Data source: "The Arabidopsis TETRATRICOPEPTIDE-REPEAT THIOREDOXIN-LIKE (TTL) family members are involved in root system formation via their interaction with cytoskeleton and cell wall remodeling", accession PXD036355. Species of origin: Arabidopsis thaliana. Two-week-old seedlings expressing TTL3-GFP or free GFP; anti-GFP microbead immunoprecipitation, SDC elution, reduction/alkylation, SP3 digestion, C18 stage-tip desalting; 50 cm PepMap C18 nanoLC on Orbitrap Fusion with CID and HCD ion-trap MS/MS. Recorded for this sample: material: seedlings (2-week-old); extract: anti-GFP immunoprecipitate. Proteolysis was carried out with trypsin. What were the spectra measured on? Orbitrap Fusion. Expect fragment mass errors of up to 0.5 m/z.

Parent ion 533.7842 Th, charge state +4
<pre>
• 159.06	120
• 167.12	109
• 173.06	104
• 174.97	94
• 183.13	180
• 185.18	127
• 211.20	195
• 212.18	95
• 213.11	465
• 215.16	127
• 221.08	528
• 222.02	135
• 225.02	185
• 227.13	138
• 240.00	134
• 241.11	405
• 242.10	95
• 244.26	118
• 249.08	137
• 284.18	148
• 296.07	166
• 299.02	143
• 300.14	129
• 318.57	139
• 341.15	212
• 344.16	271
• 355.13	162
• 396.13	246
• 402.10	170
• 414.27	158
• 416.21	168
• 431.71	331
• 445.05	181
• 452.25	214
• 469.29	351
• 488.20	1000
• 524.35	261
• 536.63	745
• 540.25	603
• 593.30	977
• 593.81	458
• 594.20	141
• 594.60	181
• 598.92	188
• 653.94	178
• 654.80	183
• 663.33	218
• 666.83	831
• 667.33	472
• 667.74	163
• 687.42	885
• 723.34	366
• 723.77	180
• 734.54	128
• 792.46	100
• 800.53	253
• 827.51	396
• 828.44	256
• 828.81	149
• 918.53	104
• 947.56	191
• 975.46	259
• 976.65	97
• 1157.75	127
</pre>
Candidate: GDGGGRPH(+57.02)ALPIFLFAQGHK [0.60]; else (+57.02)-GDGGGRPHALPIFLFAQGHK [0.05]
The fragments leave the site open.
Observed mass: 2131.108 Da
Fragment matches (top candidate): 284.18 [y2+] | 341.15 [y3+] | 469.29 [y4+] | 540.25 [y5+] | 687.42 [y6+] | 800.53 [y7+] | 947.56 [y8+] | 1157.75 [y10+] | 173.06 [b2+] | 344.16 [b5+] | 431.71 [b9++] | 975.46 [b10+] | 488.20 [b10++] | 536.63 [b11++] | 593.30 [b12++] | 666.83 [b13++] | 723.34 [b14++] | 452.25 [y4-NH3+] | 396.13 [b8++ or b12+++] | 976.65 [b10+ M+1]